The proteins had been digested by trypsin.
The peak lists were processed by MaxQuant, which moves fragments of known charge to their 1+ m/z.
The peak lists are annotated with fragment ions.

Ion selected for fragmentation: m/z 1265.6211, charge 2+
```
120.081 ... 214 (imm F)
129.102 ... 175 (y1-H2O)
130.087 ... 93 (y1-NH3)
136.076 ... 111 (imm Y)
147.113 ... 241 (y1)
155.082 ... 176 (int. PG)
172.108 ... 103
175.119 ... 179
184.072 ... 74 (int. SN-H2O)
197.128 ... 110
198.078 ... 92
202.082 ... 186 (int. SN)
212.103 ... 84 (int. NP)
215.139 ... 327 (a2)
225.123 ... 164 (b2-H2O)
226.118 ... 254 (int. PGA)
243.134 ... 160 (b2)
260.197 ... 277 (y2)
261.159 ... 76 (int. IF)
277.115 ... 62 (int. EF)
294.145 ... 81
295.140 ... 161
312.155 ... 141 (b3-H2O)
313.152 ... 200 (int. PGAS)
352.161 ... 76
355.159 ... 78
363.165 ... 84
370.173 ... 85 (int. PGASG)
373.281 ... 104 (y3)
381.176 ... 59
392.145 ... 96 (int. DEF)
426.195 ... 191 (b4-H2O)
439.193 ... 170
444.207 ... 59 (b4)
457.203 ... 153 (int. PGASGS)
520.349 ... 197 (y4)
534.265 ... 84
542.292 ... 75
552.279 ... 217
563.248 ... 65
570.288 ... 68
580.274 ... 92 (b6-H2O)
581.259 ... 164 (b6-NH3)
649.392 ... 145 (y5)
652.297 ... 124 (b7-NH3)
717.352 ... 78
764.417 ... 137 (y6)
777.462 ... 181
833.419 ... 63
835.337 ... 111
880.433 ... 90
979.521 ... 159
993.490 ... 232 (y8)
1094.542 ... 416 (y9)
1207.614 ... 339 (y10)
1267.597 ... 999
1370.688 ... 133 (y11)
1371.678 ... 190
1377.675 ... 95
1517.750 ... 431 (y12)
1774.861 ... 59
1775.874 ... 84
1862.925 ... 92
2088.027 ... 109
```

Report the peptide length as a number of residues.
23 residues in total.

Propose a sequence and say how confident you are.
ELSNPGASGSIFYLTNDDEFIIK - 99%

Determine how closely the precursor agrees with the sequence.
Computed m/z 1265.6210, giving +0.1 ppm error.

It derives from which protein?
Phosphatidylinositol 4-phosphate 5-kinase type-1 alpha isoform X1 (LOC118279793, A0A9R0DIK1, Spodoptera frugiperda), residues 174 to 196; number of other genes with the same peptide: 1.

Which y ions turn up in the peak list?
y1, y2, y3, y4, y5, y6, y8, y9, y10, y11 and y12.

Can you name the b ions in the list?
b2 and b4.